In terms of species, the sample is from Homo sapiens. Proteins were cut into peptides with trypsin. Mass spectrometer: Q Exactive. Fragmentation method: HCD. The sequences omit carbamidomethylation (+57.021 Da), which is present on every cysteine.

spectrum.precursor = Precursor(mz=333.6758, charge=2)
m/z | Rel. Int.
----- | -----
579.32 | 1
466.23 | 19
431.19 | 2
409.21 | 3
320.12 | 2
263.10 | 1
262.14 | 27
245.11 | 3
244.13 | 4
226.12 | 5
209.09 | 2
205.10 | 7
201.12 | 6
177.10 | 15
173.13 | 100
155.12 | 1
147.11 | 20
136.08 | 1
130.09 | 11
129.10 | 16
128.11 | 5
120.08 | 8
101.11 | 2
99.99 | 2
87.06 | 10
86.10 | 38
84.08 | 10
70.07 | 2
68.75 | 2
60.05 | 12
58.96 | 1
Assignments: none made
Peptide call: none found